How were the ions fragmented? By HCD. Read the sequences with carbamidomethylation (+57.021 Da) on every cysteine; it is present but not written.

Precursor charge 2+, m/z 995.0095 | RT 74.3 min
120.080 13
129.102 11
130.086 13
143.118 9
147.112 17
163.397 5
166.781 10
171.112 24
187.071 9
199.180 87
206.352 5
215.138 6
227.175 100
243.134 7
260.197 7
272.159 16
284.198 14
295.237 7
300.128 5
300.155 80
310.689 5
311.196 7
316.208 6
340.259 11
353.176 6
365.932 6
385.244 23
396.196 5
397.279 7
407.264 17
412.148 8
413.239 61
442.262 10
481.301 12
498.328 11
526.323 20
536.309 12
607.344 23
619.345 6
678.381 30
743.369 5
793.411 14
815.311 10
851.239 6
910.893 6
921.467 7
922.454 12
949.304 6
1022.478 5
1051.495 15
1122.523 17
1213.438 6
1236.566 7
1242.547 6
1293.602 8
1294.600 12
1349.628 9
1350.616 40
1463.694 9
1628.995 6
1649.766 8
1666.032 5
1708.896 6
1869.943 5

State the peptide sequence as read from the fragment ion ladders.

The precursor ion (m/z 995.0095, charge 2+) has a neutral mass of 1988.004 Da.

In the y series, reading runs from the C-terminus and begins at water plus a proton (19.018):
y1 147.112: +128.094 = K
y2 260.197: +113.085 = L/I
y3 407.264: +147.067 = F
y4 536.309: +129.045 = E
y5 607.344: +71.035 = A
y6 678.381: +71.037 = A
y7 793.411: +115.030 = a mass that would fit D
y8 922.454: +129.043 = E
y9 1051.495: +129.041 = E
y10 1122.523: +71.028 = A
y11 1236.566: +114.043 = N
y12 1293.602: +57.036 = G
y13 1350.616: +57.014 = G
y14 1463.694: +113.078 = L/I
y? 1649.766: +186.072 = possibly W, or A + D, or E + G
Gap from the last y ion to MH+: 339.25 = a stretch of undetermined residues

b series, read from the N-terminus, beginning at a proton (1.007):
b2 227.175: +226.168 = a mass that would fit L/I + L/I
b3 340.259: +113.084 = L/I
b4 397.279: +57.020 = G
b5 526.323: +129.044 = E

Sequence with mass gaps: [gap 226.168]LGELGGNAEE[gap 115.030]AAEFLK. Mass does not tell L from I, so L stands for either.

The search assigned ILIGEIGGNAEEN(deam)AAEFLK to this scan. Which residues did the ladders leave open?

Gap 226.168 -> IL (226.168)
Gap 115.030 -> N(deam) (115.027)
The whole peptide comes to 1988.010 Da, against 1988.004 measured.

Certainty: almost certain, 99%
Annotation:
ion	m/z
b2	227.175
a2	199.180
internal IGE	300.155
internal LIGE	413.239
y13	1350.616
y6	678.381
internal IG	171.112
y5	607.344
b5	526.323
y3	407.264
y10	1122.523
y1	147.112
y9	1051.495
internal LIG	284.198
y7	793.411
y1-NH3	130.086
Imm-F	120.080
y8	922.454
y4	536.309
b13-NH3	1294.600
a5	498.328
b3	340.259
y1-H2O	129.102
y14	1463.694
internal IG-CO	143.118
internal GE	187.071
y12	1293.602
y16	1649.766
y2	260.197
b4	397.279
internal EI	243.134
y11	1236.566
internal EI-CO	215.138
internal GGNA	300.128